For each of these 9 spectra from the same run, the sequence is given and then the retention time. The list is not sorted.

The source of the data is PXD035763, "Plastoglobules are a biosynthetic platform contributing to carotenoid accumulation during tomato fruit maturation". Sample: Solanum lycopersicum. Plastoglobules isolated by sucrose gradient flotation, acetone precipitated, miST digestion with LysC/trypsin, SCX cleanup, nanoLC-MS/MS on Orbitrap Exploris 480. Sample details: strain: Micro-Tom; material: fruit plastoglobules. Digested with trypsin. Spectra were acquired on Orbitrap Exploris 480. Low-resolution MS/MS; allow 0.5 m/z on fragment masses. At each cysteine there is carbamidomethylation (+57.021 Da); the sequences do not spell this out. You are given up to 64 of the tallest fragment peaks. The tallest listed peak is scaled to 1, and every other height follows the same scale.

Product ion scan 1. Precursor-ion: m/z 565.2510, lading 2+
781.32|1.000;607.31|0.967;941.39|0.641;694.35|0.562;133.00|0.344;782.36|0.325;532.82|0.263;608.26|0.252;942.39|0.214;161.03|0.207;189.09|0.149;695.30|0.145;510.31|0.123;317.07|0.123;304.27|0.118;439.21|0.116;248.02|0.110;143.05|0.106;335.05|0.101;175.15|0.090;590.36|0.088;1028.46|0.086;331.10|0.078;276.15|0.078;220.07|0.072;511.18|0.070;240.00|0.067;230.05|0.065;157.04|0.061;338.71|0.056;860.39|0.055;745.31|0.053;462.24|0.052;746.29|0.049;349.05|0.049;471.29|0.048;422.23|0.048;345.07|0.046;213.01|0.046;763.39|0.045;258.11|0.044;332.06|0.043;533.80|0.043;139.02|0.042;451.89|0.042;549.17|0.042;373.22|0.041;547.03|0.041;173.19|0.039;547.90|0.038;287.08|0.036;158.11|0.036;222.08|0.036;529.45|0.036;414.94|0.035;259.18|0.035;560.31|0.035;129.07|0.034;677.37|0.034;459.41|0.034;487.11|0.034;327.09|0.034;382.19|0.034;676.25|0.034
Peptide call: TSCSSPAYTR
Confidence in the match: secure
Next best: none found
Interpreted peaks: y(1) +R = 175.15, y(2) +T = 276.15, y(3) +Y = 439.21, y(4) +A = 510.31, y(5) +P = 607.31, y(5)²⁺ = 304.27, y(6) +S = 694.35, y(7) +S = 781.32, y(8) +C = 941.39, y(8)²⁺ = 471.29, y(9) +S = 1028.46, b(2) +TS = 189.09, b(3) +C = 349.05, y(1)-H2O = 157.04, y(2)-H2O = 258.11, y(3)-NH3 = 422.23, y(5)-NH3 = 590.36, y(6)-H2O = 676.25, y(6)-NH3 = 677.37, y(7)-H2O = 763.39, b(3)-H2O = 331.10, a(2) = 161.03, y(5)+i = 608.26, y(6)+i = 695.30, y(7)+i = 782.36, y(8)+i = 942.39
Elution time: 33.0 minutes

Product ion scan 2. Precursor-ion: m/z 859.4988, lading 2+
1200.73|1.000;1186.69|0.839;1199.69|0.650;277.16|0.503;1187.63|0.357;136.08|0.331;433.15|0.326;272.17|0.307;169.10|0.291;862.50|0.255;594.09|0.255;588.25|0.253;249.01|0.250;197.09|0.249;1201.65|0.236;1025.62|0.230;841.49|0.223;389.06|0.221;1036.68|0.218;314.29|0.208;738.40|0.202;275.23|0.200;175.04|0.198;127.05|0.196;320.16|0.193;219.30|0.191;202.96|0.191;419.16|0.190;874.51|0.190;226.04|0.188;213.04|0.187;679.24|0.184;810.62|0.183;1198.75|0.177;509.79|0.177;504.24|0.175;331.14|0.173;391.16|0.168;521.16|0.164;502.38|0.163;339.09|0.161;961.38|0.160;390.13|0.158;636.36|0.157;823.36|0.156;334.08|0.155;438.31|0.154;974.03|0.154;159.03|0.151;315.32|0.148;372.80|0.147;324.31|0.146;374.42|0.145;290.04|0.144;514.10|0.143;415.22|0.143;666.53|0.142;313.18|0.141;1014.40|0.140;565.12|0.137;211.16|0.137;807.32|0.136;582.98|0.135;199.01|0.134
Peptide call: YLVGVPQVLLDFVQK
Confidence in the match: secure
Next best: none found
Interpreted peaks: y(2) +QK = 275.23, y(5) +DFV = 636.36, y(7) +LL = 862.50, y(10) +PQV = 1186.69, y(10)²⁺ = 594.09, b(2) +YL = 277.16, b(4) +VG = 433.15, b(4)-H2O = 415.22, y(4)-NH3 or a(5) = 504.24, y(10)+i = 1187.63
Elution time: 125.4 minutes

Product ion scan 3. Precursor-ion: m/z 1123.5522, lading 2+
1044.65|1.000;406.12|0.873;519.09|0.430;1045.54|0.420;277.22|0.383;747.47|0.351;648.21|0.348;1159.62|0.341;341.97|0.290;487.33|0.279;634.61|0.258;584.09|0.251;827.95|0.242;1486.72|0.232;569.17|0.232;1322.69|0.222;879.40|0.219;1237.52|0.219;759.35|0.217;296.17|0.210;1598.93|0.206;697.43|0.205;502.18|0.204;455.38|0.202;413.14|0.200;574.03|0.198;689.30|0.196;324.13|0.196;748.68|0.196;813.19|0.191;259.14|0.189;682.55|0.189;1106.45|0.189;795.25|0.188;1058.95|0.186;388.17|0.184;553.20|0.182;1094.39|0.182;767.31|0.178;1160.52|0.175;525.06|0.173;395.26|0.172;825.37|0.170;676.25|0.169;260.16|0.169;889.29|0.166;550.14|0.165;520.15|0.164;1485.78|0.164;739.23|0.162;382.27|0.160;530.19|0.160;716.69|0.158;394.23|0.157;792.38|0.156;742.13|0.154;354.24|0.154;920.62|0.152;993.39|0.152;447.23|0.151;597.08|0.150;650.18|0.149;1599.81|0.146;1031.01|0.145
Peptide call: M(ox)EELELYYDPAELFGGLLK
Confidence in the match: secure
Next best: none found
Interpreted peaks: y(2) +LK = 260.16, y(5) +GGL = 487.33, y(7) +LF = 747.47, y(10) +PAE = 1044.65, y(11) +D = 1159.62, y(12) +Y = 1322.69, y(13) +Y = 1485.78, y(14) +L = 1598.93, b(2) +M(ox)E = 277.22, b(3) +E = 406.12, b(4) +L = 519.09, b(5) +E = 648.21, b(2)-H2O = 259.14, b(3)-H2O = 388.17, b(4)+i = 520.15, y(10)+i = 1045.54, y(11)+i = 1160.52, y(14)+i = 1599.81
Elution time: 125.7 minutes

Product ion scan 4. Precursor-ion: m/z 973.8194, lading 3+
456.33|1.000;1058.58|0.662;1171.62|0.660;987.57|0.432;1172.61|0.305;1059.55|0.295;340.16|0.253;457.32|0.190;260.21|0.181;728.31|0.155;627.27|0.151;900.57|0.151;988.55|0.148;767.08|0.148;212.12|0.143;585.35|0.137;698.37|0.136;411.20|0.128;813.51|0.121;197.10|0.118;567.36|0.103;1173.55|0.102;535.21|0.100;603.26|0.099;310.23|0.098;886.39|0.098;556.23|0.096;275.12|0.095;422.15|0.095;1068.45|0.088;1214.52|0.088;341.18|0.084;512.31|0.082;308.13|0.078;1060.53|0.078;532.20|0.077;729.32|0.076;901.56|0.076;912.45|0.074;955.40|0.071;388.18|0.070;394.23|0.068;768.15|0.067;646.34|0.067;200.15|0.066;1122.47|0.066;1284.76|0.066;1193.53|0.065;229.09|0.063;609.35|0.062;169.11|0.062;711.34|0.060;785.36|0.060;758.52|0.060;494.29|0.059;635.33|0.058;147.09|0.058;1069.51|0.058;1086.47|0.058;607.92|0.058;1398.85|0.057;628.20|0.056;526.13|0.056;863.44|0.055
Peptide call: TDPNQATGTSIQFCNIIASSDLEPVLK
Confidence in the match: secure
Next best: none found
Interpreted peaks: y(1) +K = 147.09, y(2) +L = 260.21, y(4) +PV = 456.33, y(5) +E = 585.35, y(6) +L = 698.37, y(7) +D = 813.51, y(8) +S = 900.57, y(9) +S = 987.57, y(9)²⁺ = 494.29, y(10) +A = 1058.58, y(11) +I = 1171.62, y(12) +I = 1284.76, y(13) +N = 1398.85, b(5) = 556.23, b(6) +A = 627.27, b(7) +T = 728.31, b(8) +G = 785.36, b(9) +T = 886.39, b(11) +SI = 1086.47, b(12) +Q = 1214.52, y(5)-H2O = 567.36, b(4)-NH3 = 411.20, b(6)-H2O = 609.35, b(7)-NH3 = 711.34, b(10)-H2O = 955.40, b(11)-H2O or y(19)²⁺ = 1068.45, y(4)+i = 457.32, b(6)+i = 628.20, b(7)+i = 729.32, y(8)+i = 901.56, y(9)+i = 988.55, y(10)+i = 1059.55, y(11)+i = 1172.61
Elution time: 122.5 minutes

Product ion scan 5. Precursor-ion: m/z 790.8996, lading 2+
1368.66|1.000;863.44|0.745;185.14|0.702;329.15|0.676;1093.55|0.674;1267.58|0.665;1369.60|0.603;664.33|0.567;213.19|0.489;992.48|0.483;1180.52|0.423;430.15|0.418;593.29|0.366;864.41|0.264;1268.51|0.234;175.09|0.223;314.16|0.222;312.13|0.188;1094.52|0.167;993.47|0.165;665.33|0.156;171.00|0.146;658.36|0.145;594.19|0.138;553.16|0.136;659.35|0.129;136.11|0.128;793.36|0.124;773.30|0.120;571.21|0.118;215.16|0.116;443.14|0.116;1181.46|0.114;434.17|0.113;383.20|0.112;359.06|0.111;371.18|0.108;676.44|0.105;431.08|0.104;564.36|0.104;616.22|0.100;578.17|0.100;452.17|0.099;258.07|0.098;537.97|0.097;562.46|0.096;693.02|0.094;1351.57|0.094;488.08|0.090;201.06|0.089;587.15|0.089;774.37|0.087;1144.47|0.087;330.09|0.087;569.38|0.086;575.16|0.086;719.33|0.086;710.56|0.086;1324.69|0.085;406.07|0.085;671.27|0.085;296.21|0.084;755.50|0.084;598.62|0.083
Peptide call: VITSSTEAQAYTPGR
Confidence in the match: secure
Next best: none found
Interpreted peaks: y(1) +R = 175.09, y(3) +PG = 329.15, y(4) +T = 430.15, y(5) +Y = 593.29, y(6) +A = 664.33, y(8) +AQ = 863.44, y(9) +E = 992.48, y(10) +T = 1093.55, y(11) +S = 1180.52, y(12) +S = 1267.58, y(13) +T = 1368.66, b(2) +VI = 213.19, b(3) +T = 314.16, y(2)-NH3 = 215.16, y(3)-NH3 = 312.13, y(13)-NH3 = 1351.57, b(3)-H2O = 296.21, b(4)-H2O = 383.20, b(6)-H2O = 571.21, a(2) = 185.14, immonium Y = 136.11, y(4)+i = 431.08, y(5)+i = 594.19, y(6)+i = 665.33, y(8)+i = 864.41, y(9)+i = 993.47, y(10)+i = 1094.52, y(11)+i = 1181.46, y(12)+i = 1268.51, y(13)+i = 1369.60
Elution time: 56.3 minutes

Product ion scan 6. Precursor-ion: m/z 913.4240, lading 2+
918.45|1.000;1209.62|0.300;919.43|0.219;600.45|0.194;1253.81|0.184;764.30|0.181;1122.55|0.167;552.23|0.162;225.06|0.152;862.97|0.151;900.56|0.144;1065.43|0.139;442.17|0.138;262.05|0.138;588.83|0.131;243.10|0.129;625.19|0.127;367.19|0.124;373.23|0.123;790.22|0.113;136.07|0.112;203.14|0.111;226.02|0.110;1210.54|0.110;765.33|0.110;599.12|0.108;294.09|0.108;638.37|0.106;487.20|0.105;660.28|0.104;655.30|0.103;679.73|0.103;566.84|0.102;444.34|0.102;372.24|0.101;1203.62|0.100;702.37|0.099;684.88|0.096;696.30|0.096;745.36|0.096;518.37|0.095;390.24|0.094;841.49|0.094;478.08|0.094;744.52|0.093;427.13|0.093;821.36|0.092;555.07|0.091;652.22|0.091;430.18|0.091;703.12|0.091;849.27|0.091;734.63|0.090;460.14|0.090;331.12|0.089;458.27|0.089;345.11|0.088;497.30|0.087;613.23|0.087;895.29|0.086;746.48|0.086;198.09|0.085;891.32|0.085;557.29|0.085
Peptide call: QNFNLSGFPGPDEEFK
Confidence in the match: secure
Next best: none found
Interpreted peaks: y(2) +FK = 294.09, y(4) +EE = 552.23, y(6) +PD = 764.30, y(7) +G = 821.36, y(8) +P = 918.45, y(9) +F = 1065.43, y(10) +G = 1122.55, y(11) +S = 1209.62, b(2) +QN = 243.10, b(3) +F = 390.24, b(2)-H2O = 225.06, b(3)-H2O = 372.24, b(3)-NH3 = 373.23, b(4)-NH3 = 487.20, b(8)-NH3 = 891.32, y(6)+i = 765.33, y(8)+i = 919.43, y(11)+i = 1210.54
Elution time: 103.1 minutes

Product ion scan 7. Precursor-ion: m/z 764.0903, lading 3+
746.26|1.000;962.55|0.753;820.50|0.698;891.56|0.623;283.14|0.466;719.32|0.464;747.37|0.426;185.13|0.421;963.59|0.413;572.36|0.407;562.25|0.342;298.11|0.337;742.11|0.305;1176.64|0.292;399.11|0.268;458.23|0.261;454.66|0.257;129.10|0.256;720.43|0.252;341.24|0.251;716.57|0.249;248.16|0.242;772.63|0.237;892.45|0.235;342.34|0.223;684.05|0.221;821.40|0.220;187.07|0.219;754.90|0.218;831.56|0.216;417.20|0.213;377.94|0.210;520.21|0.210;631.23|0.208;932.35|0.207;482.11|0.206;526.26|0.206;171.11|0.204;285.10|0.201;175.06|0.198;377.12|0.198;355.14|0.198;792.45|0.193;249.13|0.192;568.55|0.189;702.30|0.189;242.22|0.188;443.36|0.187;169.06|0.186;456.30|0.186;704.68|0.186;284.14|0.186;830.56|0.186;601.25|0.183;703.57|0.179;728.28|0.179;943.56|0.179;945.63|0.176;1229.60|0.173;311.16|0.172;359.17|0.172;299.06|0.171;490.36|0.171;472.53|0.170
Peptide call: ALIVGGGIANFTDVAATFNGIIR
Confidence in the match: secure
Next best: none found
Interpreted peaks: y(1) +R = 175.06, y(4) +GII = 458.23, y(5) +N = 572.36, y(6) +F = 719.32, y(7) +T = 820.50, y(8) +A = 891.56, y(9) +A = 962.55, y(11) +DV = 1176.64, b(2) +AL = 185.13, b(3) +I = 298.11, b(13) = 1229.60, b(20)²⁺ = 945.63, y(6)+i = 720.43, y(7)+i = 821.40, y(8)+i = 892.45, y(9)+i = 963.59
Elution time: 125.1 minutes

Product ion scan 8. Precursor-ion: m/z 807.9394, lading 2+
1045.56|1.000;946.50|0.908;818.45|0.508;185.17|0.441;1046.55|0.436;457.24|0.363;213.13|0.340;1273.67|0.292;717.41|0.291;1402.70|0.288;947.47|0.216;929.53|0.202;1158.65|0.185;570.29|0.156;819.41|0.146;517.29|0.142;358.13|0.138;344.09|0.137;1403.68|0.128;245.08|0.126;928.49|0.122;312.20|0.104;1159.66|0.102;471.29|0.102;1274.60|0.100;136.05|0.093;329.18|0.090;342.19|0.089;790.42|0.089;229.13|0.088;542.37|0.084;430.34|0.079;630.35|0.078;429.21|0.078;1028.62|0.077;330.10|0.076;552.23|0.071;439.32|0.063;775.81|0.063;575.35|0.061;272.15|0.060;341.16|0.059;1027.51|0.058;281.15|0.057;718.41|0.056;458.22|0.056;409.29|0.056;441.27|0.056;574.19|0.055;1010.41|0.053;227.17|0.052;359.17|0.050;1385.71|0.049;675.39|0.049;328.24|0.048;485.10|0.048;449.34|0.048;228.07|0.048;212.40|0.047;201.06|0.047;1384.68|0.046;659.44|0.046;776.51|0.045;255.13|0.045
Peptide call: LVEDIVQTSLSTGPR
Confidence in the match: secure
Next best: none found
Interpreted peaks: y(2) +PR = 272.15, y(3) +G = 329.18, y(4) +T = 430.34, y(5) +S = 517.29, y(6) +L = 630.35, y(7) +S = 717.41, y(8) +T = 818.45, y(9) +Q = 946.50, y(10) +V = 1045.56, y(11) +I = 1158.65, y(12) +D = 1273.67, y(13) +E = 1402.70, b(2) +LV = 213.13, b(3) +E = 342.19, b(4) +D = 457.24, b(5) +I = 570.29, y(2)-NH3 = 255.13, y(3)-NH3 = 312.20, y(9)-H2O = 928.49, y(9)-NH3 = 929.53, y(10)-H2O = 1027.51, y(10)-NH3 = 1028.62, y(13)-H2O = 1384.68, y(13)-NH3 = 1385.71, b(4)-H2O = 439.32, b(5)-H2O = 552.23, a(2) = 185.17, a(4) = 429.21, a(5) = 542.37, b(4)+i = 458.22, y(7)+i = 718.41, y(8)+i = 819.41, y(9)+i = 947.47, y(10)+i = 1046.55, y(11)+i = 1159.66, y(12)+i = 1274.60, y(13)+i = 1403.68
Elution time: 90.1 minutes

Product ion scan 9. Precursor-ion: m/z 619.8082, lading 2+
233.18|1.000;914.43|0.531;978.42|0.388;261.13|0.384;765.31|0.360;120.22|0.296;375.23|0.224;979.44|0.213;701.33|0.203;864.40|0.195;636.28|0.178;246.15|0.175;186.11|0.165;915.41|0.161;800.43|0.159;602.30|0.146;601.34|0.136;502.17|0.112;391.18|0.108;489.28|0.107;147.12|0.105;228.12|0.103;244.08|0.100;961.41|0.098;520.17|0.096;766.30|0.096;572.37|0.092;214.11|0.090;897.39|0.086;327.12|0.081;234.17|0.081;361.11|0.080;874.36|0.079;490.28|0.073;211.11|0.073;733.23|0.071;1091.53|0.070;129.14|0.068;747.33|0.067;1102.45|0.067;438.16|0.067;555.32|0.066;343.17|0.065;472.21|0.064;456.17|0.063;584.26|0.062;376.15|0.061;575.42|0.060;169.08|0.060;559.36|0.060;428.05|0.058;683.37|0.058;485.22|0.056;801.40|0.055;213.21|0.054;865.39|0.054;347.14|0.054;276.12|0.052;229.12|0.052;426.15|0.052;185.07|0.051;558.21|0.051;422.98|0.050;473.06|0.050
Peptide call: FLNVEM(ox)QDVK
Confidence in the match: secure
Next best: none found
Interpreted peaks: y(1) +K = 147.12, y(2) +V = 246.15, y(3) +D = 361.11, y(4) +Q = 489.28, y(5) +M(ox) = 636.28, y(6) +E = 765.31, y(7) +V = 864.40, y(8) +N = 978.42, y(9) +L = 1091.53, b(2) +FL = 261.13, b(3) +N = 375.23, y(1)-H2O = 129.14, y(2)-H2O = 228.12, y(3)-H2O = 343.17, y(4)-NH3 = 472.21, y(6)-H2O = 747.33, y(8)-NH3 = 961.41, b(2)-NH3 = 244.08, b(4)-H2O = 456.17, b(6)-NH3 = 733.23, a(2) = 233.18, a(3) = 347.14, b(3)+i = 376.15, y(6)+i = 766.30, y(7)+i = 865.39, y(8)+i = 979.44
Elution time: 65.8 minutes